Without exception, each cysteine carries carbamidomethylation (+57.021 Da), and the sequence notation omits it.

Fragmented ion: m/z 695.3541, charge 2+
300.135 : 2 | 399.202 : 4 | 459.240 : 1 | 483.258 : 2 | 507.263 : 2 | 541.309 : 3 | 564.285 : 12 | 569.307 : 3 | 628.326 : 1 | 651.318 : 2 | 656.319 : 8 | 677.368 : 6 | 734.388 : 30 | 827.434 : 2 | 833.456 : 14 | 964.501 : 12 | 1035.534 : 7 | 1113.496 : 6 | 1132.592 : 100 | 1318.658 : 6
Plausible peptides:
  AWPAMVGLGFGAGR | 99%
Calculated mass: 1388.7023 Da
Precursor error: -6.2 ppm
Explained intensity: 94%
Backbone bonds with an ion: 9 of 13
Species: Periconia digitata
Residues the ladder does not order: F10-R14
Labelled peaks:
- 507.26: y5
- 564.29: y6
- 677.37: y7
- 734.39: y8
- 833.46: y9
- 964.50: y10
- 1035.53: y11
- 1132.59: y12
- 1318.66: y13
- 656.32: b6
- 651.32: y13-17(2+)
- 628.33: a6
- 300.14: internal PAM
- 399.20: internal PAMV
- 569.31: internal PAMVGL

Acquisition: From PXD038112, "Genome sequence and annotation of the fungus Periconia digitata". Sample source (organism): Periconia digitata. The sample: strain: Y3 (CNCM I-4278); material: mycelium. Proteolysis: trypsin. Acquisition instrument: timsTOF Pro.